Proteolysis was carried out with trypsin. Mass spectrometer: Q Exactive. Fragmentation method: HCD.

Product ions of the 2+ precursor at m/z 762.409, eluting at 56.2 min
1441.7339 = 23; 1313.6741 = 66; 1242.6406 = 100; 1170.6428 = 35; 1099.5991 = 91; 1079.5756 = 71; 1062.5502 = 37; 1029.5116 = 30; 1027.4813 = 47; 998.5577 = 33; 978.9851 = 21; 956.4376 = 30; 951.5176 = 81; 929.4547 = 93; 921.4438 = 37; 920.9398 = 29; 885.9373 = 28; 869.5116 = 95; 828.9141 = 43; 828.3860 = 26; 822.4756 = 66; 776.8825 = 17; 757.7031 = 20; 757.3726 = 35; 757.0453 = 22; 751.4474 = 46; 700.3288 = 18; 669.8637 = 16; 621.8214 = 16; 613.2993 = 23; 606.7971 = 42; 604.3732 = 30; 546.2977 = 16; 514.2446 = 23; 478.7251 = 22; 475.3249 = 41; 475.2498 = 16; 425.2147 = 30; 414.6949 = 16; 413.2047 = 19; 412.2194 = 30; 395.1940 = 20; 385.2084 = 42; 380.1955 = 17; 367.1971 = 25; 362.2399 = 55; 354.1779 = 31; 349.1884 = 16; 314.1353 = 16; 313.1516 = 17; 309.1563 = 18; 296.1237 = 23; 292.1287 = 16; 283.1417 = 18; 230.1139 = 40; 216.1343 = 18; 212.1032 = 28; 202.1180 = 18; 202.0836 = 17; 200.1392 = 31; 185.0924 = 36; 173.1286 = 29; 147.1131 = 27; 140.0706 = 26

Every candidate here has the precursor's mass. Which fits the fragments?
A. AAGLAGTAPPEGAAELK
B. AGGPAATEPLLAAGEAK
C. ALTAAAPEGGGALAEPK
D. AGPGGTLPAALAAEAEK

B. A count of matched b and y ions gives 1 for A, 11 for B, 1 for C and 2 for D.

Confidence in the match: 0.99
Assigned peaks: 147.1131 y1 | 200.1392 y2-H2O | 283.1417 b4 | 354.1779 b5 | 425.2147 b6 | 475.2498 y5 | 546.2977 y6 | 669.8637 y14 2+ | 869.5116 y9 | 998.5577 y10 | 1099.5991 y11 | 1170.6428 y12
Probably co-isolated: QTTVSNSQQAYQEAFEISKK (3+), giving 230.1139 b2 | 362.2399 y3 | 475.3249 y4 | 822.4756 y7 | 951.5176 y8 | 1079.5756 y9 | 1242.6406 y10 | 1313.6741 y11 | 1441.7339 y12